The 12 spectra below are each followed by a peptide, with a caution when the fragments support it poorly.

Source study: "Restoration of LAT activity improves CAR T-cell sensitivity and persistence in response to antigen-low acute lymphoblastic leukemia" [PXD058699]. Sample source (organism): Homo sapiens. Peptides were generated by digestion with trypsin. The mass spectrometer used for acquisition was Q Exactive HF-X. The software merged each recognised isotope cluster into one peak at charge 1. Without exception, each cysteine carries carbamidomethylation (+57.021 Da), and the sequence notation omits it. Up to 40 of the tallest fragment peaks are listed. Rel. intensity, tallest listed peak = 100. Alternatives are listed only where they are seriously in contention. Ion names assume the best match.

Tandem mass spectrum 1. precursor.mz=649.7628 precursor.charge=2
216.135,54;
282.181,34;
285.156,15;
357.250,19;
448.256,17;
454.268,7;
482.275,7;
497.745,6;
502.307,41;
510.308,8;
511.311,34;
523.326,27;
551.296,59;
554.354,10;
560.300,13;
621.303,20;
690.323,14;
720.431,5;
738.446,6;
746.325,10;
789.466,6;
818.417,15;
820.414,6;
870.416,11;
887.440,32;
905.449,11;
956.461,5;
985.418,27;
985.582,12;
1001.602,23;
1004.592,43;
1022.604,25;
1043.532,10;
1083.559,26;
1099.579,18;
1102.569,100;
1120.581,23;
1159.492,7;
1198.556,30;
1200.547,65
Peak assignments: 357.25 (y3) | 621.30 (y5) | 523.33 (y5-H3PO4) | 690.32 (y6-H3PO4) | 818.42 (y7-H3PO4) | 905.45 (y8-H3PO4) | 985.42 (y8-H2O) | 285.16 (b3-H3PO4)
Top candidate: S[+79.9663]KSKS[+79.9663]PS[+79.9663]PLK
Probability: 0.80
Other possibilities: SKS[+79.9663]KS[+79.9663]PS[+79.9663]PLK [0.15]
Positional isomers that this scan does not fully resolve.
Protein match: Pre-mRNA cleavage complex 2 protein Pcf11 (PCF11, O94913)

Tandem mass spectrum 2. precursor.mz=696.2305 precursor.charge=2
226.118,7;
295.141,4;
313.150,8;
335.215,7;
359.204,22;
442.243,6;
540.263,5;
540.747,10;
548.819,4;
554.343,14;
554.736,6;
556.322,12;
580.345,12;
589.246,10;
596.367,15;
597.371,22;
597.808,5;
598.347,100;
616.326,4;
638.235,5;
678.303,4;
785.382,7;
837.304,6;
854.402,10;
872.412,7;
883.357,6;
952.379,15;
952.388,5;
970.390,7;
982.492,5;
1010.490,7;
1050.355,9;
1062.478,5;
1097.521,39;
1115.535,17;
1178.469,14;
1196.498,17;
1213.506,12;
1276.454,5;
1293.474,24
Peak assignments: 359.20 (y3) | 442.24 (y4-H3PO4) | 883.36 (y7-H3PO4) | 1050.36 (y8-H3PO4) | 1178.47 (y9-H3PO4) | 226.12 (b2-H2O) | 313.15 (b3-H3PO4)
Top candidate: DKS[+79.9663]HS[+79.9663]HT[+79.9663]PSR
Probability: 0.80
Other possibilities: other [0.20]

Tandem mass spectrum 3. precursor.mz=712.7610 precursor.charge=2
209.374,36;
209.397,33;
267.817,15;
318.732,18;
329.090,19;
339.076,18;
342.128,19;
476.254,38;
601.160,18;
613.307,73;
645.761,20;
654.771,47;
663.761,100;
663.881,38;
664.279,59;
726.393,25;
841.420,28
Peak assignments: no ion series assigned
Top candidate: unknown

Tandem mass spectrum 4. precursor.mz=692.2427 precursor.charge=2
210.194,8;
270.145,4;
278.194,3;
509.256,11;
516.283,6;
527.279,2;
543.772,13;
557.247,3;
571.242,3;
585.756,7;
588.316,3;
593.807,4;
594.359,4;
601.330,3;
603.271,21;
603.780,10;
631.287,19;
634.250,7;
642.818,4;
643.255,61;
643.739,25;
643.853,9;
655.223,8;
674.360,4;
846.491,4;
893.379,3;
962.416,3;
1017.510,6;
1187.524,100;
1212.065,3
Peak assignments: 893.38 (y6) | 643.26 (prec-H3PO4++)
Top candidate: QT[+79.9663]T[+79.9663]Y[+79.9663]EFAKR
Probability: 0.35
Other possibilities: other [0.65]

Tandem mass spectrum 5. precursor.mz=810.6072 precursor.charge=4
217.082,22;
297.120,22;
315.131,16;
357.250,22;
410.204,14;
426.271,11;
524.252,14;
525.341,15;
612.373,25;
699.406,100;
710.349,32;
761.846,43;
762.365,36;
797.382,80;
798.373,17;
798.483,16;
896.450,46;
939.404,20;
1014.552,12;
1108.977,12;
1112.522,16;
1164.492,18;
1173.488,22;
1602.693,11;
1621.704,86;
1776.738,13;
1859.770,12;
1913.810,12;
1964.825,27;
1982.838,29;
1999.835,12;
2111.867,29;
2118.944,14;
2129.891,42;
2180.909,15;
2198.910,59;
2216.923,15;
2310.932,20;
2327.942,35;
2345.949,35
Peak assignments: no ion series assigned
Top candidate: unassigned

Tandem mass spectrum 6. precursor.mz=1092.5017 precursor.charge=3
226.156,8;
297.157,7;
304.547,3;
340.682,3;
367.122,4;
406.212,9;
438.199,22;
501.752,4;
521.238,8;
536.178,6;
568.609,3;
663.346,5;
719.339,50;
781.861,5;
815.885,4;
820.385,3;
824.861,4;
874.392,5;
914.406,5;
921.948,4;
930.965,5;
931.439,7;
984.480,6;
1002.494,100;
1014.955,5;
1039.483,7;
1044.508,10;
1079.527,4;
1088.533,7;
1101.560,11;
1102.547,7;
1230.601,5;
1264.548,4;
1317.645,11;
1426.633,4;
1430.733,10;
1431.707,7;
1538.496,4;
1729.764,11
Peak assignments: no ion series assigned
Top candidate: none found

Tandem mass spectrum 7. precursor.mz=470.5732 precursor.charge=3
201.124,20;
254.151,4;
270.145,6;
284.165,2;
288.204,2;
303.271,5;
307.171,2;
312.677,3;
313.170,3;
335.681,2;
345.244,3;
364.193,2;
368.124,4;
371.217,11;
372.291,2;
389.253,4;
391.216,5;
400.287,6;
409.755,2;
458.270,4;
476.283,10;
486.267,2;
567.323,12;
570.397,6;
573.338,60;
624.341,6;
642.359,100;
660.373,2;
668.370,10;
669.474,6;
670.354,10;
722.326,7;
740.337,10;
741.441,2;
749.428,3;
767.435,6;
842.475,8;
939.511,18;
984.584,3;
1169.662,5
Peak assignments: no ion series assigned
Top candidate: unassigned

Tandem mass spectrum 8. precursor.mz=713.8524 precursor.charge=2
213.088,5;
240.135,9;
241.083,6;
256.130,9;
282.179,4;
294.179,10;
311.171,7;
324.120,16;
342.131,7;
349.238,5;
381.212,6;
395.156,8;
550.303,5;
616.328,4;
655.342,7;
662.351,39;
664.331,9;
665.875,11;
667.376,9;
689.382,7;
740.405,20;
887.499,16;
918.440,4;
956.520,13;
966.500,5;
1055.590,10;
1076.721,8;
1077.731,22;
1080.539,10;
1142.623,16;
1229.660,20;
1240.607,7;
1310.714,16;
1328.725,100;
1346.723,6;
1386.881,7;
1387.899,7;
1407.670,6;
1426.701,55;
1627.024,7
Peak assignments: 294.18 (y2) | 381.21 (y3) | 662.35 (y6) | 887.50 (y8) | 1240.61 (y11) | 664.33 (y12++) | 956.52 (y9-H3PO4) | 1055.59 (y10-H3PO4) | 1142.62 (y11-H3PO4) | 1229.66 (y12-H3PO4) | 256.13 (b3-H2O) | 667.38 (b7-H3PO4) | 1426.70 (prec)
Top candidate: VSSVS[+79.9663]PKPPSSFK
Probability: 0.95
Other possibilities: none found
PTMs: phosphorylation on S5
Formula: C61H100N15O22P
Error: -0.2 ppm
Protein match: Denticleless protein homolog (DTL, Q9NZJ0)

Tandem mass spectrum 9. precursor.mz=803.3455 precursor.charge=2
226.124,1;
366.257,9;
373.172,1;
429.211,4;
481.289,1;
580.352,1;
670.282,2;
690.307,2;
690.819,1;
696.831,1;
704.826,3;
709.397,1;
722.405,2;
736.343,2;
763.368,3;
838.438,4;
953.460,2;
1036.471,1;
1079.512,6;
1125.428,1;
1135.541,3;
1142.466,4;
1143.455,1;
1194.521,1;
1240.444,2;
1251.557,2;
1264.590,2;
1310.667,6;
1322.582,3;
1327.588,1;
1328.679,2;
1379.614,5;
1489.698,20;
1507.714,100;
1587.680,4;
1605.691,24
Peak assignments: no ion series assigned
Top candidate: none found

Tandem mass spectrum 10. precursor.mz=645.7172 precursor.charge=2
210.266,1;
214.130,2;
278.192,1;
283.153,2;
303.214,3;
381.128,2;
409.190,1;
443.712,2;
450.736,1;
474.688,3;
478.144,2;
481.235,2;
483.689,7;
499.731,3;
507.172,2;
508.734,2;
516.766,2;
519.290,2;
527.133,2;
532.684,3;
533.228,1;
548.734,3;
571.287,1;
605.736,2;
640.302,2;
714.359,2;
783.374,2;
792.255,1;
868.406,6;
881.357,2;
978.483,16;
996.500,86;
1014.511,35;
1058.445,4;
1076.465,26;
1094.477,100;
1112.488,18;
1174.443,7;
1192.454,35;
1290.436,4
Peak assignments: 303.21 (y2) | 519.29 (y4) | 214.13 (b2) | 381.13 (b3) | 283.15 (b3-H3PO4) | 507.17 (b5-H3PO4) | 1290.44 (prec)
Top candidate: GRS[+79.9663]GS[+79.9663]S[+79.9663]SERK
Probability: 0.75
Other possibilities: GRS[+79.9663]GS[+79.9663]SS[+79.9663]ERK [0.05]; other [0.20]
Positional isomers that this scan does not fully resolve.

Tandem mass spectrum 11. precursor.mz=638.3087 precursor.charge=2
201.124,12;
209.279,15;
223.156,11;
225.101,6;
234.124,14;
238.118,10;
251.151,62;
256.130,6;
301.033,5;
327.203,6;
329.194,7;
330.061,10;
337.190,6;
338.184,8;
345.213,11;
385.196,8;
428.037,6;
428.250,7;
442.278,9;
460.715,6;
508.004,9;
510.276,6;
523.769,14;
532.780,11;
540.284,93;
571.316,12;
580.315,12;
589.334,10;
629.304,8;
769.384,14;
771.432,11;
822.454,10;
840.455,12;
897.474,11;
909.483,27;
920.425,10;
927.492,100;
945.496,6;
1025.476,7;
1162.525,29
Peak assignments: 329.19 (y3) | 442.28 (y4) | 571.32 (y5) | 771.43 (y7) | 1025.48 (y9) | 1162.53 (y10) | 251.15 (b2) | 338.18 (b3) | 840.46 (y8-H3PO4) | 920.43 (y8-H2O) | 460.72 (y8-H2O++) | 927.49 (y9-H3PO4) | 532.78 (y10-H3PO4++) | 223.16 (a2) | 629.30 (prec-H2O++) | 201.12 (int SL) | 225.10 (int HS)
Top candidate: LHSS[+79.9663]SLELGPR
Probability: 0.85
Other possibilities: LHSSS[+79.9663]LELGPR [0.10]
Positional isomers that this scan does not fully resolve.
PTMs: phosphorylation on S4
Formula: C51H87N16O20P
Error: +0.7 ppm
Protein match: Cerebellar degeneration-related protein 2-like (CDR2L, Q86X02)

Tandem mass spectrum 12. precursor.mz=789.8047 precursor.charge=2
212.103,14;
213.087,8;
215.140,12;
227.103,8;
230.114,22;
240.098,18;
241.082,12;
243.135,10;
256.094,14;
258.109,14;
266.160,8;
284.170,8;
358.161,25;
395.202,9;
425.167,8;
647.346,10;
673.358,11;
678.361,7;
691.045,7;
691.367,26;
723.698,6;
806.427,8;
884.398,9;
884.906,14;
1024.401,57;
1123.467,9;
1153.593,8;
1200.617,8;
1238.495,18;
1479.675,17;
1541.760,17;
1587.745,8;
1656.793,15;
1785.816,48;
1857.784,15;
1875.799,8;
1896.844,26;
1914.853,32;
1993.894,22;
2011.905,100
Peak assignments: 806.43 (y7) | 395.20 (y7-NH3++)
Top candidate: T[+79.9663]T[+79.9663]TT[+79.9663]KAPS[+79.9663]VKPK
Probability: 0.15
Other possibilities: T[+79.9663]TT[+79.9663]T[+79.9663]KAPS[+79.9663]VKPK [0.15]; T[+79.9663]T[+79.9663]T[+79.9663]TKAPS[+79.9663]VKPK [0.15]; other [0.55]
Positional isomers that this scan does not fully resolve.